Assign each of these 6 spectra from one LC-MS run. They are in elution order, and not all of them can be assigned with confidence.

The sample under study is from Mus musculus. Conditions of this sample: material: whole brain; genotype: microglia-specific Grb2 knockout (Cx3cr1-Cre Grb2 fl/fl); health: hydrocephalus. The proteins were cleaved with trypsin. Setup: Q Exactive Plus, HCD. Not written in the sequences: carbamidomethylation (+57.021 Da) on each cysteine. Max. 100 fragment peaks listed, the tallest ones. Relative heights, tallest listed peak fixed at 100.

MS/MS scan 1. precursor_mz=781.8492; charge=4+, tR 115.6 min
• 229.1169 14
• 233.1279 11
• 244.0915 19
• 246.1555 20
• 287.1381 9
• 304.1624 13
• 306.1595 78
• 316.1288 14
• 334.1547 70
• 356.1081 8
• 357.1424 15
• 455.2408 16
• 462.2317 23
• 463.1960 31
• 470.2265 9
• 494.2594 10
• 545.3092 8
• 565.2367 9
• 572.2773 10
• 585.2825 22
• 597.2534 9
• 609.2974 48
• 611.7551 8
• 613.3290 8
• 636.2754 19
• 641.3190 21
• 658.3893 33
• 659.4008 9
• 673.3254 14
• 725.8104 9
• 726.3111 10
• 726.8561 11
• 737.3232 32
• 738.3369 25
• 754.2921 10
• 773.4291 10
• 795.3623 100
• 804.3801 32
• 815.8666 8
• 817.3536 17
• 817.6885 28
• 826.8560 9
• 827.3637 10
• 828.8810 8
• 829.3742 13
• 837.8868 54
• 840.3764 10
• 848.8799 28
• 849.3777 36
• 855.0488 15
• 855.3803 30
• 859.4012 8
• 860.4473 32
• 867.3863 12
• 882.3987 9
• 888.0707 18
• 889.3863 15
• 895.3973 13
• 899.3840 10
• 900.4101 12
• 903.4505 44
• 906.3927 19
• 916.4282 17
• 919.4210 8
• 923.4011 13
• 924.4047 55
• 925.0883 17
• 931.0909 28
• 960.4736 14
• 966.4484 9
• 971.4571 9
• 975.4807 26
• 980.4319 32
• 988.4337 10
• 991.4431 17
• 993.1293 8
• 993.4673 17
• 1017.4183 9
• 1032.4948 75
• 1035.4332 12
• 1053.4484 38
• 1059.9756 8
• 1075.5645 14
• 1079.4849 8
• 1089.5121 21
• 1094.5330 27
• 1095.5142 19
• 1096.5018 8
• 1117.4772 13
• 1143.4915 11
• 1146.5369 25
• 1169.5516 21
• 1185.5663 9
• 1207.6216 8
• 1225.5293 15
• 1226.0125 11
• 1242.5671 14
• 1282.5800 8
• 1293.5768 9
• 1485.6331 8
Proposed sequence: FWEVISDEHGIDPTGSYHGDSDLQLER with a sodium ion in place of a proton (+21.982 Da); the site is not settled
Conf.: 90%
Precursor neutral mass: 3123.368 Da
Annotated peaks: 306.1595 = a2+ | 1032.4948 = y9+ | 334.1547 = b2+ | 837.8868 = y15++ | 658.3893 = y5+ | 860.4473 = y7+ | 463.1960 = b3+ | 855.3803 = y23+++ M+1 | 817.6885 = y22+++ M+1 | 931.0909 = y25+++ | 975.4807 = y8+ | 585.2825 = y10++ | 1169.5516 = y10+ | 906.3927 = y16++ | 888.0707 = y24+++ | 817.3536 = y22+++ | 991.4431 = y18++ | 993.4673 = y26+++ M+1 | 855.0488 = y23+++ | 1225.5293 = y22++ | 829.3742 = y15-NH3++ | 304.1624 = y2+ | 1143.4915 = b9+ | 988.4337 = b8-H2O+ | 726.3111 = b12++ M+1 | 773.4291 = y6+ | 287.1381 = y2-NH3+ | 725.8104 = b12++ | 828.8810 = y15-H2O++ | 859.4012 = b7-H2O+ | 1059.9756 = y19++ | 993.1293 = y26+++ | 545.3092 = y4+ | 815.8666 = b14-H2O++

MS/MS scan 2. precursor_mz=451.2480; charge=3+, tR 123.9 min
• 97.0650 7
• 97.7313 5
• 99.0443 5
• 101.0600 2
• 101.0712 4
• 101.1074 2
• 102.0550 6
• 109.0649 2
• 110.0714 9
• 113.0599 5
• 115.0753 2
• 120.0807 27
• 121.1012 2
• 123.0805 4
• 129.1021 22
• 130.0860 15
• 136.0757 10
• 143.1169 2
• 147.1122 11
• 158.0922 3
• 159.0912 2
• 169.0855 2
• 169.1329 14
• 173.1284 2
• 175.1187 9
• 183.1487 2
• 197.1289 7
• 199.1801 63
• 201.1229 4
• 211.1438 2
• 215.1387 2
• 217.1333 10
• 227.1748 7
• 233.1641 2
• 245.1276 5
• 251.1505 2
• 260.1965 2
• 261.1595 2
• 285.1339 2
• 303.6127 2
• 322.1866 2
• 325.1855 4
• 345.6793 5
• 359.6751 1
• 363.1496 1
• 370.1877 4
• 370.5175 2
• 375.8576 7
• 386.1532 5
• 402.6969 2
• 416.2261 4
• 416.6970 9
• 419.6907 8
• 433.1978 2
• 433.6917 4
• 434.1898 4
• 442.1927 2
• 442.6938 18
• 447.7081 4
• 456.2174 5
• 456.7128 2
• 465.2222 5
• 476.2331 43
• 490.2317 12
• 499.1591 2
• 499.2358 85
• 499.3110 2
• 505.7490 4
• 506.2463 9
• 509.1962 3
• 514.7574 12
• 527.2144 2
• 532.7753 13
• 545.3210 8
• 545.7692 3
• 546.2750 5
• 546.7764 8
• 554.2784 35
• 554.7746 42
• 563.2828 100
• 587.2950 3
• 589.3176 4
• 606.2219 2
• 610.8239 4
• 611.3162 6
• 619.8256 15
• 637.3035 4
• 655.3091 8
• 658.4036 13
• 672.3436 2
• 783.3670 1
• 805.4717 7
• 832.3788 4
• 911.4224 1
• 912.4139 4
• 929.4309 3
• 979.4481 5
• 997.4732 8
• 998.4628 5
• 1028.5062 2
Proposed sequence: LLPVQENFLLK and a calcium ion in place of two protons (+37.947 Da), position not fixed by the fragments
Conf.: 90%
Precursor neutral mass: 1350.722 Da
Annotated peaks: 563.2828 = y9++ | 199.1801 = a2+ | 554.7746 = y9-NH3++ | 554.2784 = y9-H2O++ | 120.0807 = Imm-F | 129.1021 = y1-H2O+ | 619.8256 = y10++ | 130.0860 = y1-NH3+ | 169.1329 = internal-PV-CO | 514.7574 = y8++ | 147.1122 = y1+ | 506.2463 = y8-NH3++ | 227.1748 = b2+ | 197.1289 = internal-PV | 375.8576 = y9+++ | 611.3162 = y10-NH3++ | 979.4481 = b8+ | 456.2174 = y7-H2O++ | 465.2222 = y7++ | 505.7490 = y8-H2O++ | 101.0712 = Imm-Q | 610.8239 = y10-H2O++ | 832.3788 = b7+ | 912.4139 = y7-NH3+ | 325.1855 = internal-PVQ | 929.4309 = y7+ | 606.2219 = internal-PVQE[+37.9469]N | 183.1487 = internal-LP-CO | 456.7128 = y7-NH3++ | 1028.5062 = y8+ | 233.1641 = internal-FL-CO | 101.1074 = Imm-K | 211.1438 = internal-LP | 261.1595 = internal-FL | 260.1965 = y2+ | 911.4224 = y7-H2O+ | 783.3670 = y6-H2O+

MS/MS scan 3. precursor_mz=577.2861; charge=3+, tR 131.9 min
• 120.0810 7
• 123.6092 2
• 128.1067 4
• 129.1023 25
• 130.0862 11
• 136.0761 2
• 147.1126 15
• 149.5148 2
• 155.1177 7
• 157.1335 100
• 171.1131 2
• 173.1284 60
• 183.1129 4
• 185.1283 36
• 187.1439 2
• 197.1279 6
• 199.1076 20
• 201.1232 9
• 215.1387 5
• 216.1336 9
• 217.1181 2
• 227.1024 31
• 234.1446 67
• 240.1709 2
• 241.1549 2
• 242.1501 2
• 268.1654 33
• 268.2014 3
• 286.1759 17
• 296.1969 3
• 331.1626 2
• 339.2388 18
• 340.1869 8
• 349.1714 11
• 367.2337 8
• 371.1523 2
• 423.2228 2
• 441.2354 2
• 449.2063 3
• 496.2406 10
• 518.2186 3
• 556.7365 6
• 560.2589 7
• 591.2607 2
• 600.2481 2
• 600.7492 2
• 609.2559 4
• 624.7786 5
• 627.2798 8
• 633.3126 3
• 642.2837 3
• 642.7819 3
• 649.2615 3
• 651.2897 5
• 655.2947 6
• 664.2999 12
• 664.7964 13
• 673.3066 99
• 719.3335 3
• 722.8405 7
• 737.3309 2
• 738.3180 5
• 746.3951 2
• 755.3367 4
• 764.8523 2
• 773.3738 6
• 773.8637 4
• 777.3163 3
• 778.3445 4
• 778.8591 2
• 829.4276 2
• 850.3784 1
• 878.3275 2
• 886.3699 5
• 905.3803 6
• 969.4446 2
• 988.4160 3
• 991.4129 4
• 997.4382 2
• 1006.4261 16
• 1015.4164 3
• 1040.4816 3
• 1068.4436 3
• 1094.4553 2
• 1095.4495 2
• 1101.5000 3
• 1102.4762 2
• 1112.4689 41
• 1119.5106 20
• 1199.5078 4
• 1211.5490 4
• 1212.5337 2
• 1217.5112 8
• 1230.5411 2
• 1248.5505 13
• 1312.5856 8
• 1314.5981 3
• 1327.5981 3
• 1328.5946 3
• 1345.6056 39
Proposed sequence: no peptide assigned
Precursor neutral mass: 1728.836 Da

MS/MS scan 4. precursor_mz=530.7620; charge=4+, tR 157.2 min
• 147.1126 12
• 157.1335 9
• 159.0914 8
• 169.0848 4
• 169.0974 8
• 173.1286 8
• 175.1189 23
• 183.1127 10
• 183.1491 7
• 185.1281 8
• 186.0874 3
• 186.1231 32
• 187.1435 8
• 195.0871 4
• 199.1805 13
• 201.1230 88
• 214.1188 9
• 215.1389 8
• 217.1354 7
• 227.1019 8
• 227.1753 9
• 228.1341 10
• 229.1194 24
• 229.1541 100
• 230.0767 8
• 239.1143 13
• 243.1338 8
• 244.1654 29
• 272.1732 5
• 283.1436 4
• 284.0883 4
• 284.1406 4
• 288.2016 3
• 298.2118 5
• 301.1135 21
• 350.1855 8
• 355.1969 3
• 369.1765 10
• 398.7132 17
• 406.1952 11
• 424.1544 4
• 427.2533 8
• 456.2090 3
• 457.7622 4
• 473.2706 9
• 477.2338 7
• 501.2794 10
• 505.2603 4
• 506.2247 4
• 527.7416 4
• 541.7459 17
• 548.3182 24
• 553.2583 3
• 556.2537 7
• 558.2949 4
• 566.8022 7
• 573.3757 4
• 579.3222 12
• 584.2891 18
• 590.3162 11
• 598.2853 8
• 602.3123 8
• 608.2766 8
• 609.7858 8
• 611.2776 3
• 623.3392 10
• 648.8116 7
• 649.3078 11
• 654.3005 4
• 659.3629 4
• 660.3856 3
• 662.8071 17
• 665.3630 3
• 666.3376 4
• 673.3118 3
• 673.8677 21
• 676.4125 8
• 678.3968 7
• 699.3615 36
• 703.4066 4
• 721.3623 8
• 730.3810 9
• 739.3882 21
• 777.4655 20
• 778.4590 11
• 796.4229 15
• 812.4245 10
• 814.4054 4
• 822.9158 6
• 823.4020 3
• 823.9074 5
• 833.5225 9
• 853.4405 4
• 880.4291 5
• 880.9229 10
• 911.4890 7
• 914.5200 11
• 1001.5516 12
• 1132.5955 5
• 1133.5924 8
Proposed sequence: NVFDEAILAALEPPETQPK with a calcium ion in place of two protons (+37.947 Da); the site is not settled
Conf.: 90%
Precursor neutral mass: 2119.019 Da
Annotated peaks: 699.3615 = y6+ | 186.1231 = a2+ | 244.1654 = y2+ | 398.7132 = y7++ | 796.4229 = y7+ | 147.1126 = y1+ | 228.1341 = y4-H2O++ | 473.2706 = y4+ | 214.1188 = b2+ | 602.3123 = y5+ | 609.7858 = y11++ | 350.1855 = y6++ | 822.9158 = y15++ | 880.4291 = y16++ | 814.4054 = y15-NH3++ | 666.3376 = y12++ | 355.1969 = y3-NH3+

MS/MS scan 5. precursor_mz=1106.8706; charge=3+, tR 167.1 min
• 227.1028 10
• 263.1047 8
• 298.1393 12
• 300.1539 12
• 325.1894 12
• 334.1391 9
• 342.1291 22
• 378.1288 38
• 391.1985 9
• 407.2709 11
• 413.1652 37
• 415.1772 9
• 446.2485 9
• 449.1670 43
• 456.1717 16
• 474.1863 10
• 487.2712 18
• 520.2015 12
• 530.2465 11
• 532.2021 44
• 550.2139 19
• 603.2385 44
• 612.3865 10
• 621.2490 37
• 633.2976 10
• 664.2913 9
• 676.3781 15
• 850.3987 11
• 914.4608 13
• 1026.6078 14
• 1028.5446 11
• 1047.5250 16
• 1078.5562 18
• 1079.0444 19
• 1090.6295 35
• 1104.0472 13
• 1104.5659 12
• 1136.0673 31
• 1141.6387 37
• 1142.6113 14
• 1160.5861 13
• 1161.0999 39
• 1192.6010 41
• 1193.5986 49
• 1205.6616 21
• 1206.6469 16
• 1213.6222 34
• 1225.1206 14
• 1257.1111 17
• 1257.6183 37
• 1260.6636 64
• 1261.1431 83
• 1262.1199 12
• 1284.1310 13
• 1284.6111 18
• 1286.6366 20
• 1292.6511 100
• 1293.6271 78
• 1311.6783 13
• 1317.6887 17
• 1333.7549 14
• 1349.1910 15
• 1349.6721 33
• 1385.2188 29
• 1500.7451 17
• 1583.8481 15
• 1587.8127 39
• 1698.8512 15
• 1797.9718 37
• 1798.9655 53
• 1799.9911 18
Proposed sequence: TAFDDAIAELDTLNEDSYKDSTLIM[+15.9949]QLLR with an M+1 precursor
Conf.: 80%
Precursor neutral mass: 3317.590 Da (M+1 peak)
Annotated peaks: 1292.6511 = y22++ | 532.2021 = b5-H2O+ | 603.2385 = b6-H2O+ | 449.1670 = internal-AFDD | 1192.6010 = y20++ | 378.1288 = internal-FDD | 621.2490 = b6+ | 1257.6183 = y21++ M+1 | 1090.6295 = y9+ | 1136.0673 = y19++ | 1205.6616 = y10+ | 550.2139 = b5+ | 1078.5562 = y18++ | 1257.1111 = y21++ | 1698.8512 = y14+ | 1583.8481 = y13+ | 1349.1910 = y23++ | 676.3781 = y5+ | 1333.7549 = y11+ | 1225.1206 = y21-CH4SO++ | 1284.1310 = y22-NH3++ | 914.4608 = y15++ | 300.1539 = internal-DAI | 612.3865 = y5-CH4SO+ | 334.1391 = internal-AFD

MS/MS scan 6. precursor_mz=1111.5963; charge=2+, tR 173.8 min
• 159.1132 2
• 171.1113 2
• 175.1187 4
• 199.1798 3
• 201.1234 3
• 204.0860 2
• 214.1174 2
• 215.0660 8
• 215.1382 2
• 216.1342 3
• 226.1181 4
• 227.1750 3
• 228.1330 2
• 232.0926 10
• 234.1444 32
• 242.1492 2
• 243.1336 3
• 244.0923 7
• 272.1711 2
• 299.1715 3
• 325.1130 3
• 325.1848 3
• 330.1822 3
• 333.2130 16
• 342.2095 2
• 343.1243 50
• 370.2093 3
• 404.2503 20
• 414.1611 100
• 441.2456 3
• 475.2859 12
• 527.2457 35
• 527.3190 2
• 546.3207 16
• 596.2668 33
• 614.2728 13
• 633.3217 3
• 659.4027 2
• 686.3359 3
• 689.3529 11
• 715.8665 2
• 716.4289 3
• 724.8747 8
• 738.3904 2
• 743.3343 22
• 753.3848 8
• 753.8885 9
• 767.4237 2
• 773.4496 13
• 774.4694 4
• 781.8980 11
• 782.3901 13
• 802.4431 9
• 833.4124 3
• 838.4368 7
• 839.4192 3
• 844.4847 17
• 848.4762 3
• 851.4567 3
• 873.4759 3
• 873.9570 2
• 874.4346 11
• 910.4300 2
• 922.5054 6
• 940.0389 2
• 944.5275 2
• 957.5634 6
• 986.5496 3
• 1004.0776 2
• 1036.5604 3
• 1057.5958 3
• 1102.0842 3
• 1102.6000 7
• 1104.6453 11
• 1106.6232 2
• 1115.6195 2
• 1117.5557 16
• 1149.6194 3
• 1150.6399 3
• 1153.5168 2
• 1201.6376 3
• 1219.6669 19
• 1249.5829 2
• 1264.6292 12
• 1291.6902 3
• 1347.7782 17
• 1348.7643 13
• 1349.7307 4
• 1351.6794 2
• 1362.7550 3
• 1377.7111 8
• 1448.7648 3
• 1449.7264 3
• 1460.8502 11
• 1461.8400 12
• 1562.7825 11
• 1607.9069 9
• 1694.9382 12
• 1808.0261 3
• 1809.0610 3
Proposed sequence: [+43.0058]-GDQALSFLKDFLAGGIAAAVSK
Conf.: 85%
Precursor mass error: +1.7 ppm
Backbone bonds with an ion: 19 of 21
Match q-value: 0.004
Precursor neutral mass: 2221.178 Da
Annotated peaks: 234.1444 = y2+ | 404.2503 = y4+ | 1219.6669 = y13+ | 844.4847 = y10+ | 1347.7782 = y14+ | 333.2130 = y3+ | 546.3207 = y6+ | 782.3901 = b15++ | 773.4496 = y9+ | 1694.9382 = y17+ | 475.2859 = y5+ | 1460.8502 = y15+ | 1104.6453 = y12+ | 1607.9069 = y16+ | 753.8885 = b14++ | 1102.6000 = precursor-H2O++ | 957.5634 = y11+ | 1808.0261 = y18+ | 216.1342 = y2-H2O+ | 299.1715 = internal-LAGG | 633.3217 = b11++ | 716.4289 = y8+ | 1449.7264 = b13+ | 1201.6376 = y13-H2O+ | 214.1174 = internal-AAA | 242.1492 = internal-LAG | 228.1330 = internal-GGI | 940.0389 = y19++ | 659.4027 = y7+ | 1004.0776 = y20++